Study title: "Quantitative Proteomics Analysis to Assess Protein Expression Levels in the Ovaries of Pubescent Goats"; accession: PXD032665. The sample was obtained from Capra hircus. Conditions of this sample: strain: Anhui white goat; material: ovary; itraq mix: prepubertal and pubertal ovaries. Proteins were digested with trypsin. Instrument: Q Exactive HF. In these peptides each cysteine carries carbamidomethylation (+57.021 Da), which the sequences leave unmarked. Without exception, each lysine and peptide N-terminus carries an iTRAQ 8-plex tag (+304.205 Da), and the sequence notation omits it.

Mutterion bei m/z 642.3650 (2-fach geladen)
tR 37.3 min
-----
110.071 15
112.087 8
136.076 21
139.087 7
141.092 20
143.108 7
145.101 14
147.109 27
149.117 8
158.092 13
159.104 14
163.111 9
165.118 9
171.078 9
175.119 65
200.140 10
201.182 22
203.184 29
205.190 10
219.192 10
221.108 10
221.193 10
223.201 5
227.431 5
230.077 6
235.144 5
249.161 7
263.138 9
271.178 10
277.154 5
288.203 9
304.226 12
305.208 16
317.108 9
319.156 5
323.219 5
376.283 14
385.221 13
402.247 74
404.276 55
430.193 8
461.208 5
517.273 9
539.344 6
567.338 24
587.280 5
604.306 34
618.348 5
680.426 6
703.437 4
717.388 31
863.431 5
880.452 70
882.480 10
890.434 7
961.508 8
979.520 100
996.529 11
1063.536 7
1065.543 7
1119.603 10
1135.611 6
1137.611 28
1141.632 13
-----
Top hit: VYLSDNIR 99%
Formula: C50[13C]7H94N15[15N]O17
Mass error: -2.6 ppm
Matched intensity: 51%
Backbone bonds with an ion: 7 of 7
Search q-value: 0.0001
Protein match: Nucleoporin 210 (NUP210, A0A452F5D7)
Residues: 382-389
Neutral mass: 1282.715 Da
Order not fixed by the main ion series: none
Fragment matches:
-----
110.071 15 = none
112.087 8 = immonium R-NH3
136.076 21 = immonium Y
139.087 7 = none
141.092 20 = none
143.108 7 = none
145.101 14 = none
147.109 27 = none
149.117 8 = none
158.092 13 = y1-NH3
159.104 14 = none
163.111 9 = none
165.118 9 = none
171.078 9 = none
175.119 65 = y1
200.140 10 = none
201.182 22 = none
203.184 29 = none
205.190 10 = none
219.192 10 = none
221.108 10 = none
221.193 10 = none
223.201 5 = none
227.431 5 = none
230.077 6 = internal DN
235.144 5 = none
249.161 7 = internal YL-CO
263.138 9 = none
271.178 10 = y2-NH3
277.154 5 = internal YL
288.203 9 = y2
304.226 12 = none
305.208 16 = none
317.108 9 = internal SDN
319.156 5 = none
323.219 5 = none
376.283 14 = a1
385.221 13 = y3-NH3
402.247 74 = y3
404.276 55 = b1
430.193 8 = internal LSDN
461.208 5 = none
517.273 9 = y4
539.344 6 = a2
567.338 24 = b2
587.280 5 = y5-NH3
604.306 34 = y5
618.348 5 = none
680.426 6 = b3
703.437 4 = none
717.388 31 = y6
863.431 5 = y7-NH3
880.452 70 = y7
882.480 10 = b5
890.434 7 = none
961.508 8 = none
979.520 100 = none
996.529 11 = b6
1063.536 7 = none
1065.543 7 = none
1119.603 10 = none
1135.611 6 = none
1137.611 28 = none
1141.632 13 = none
-----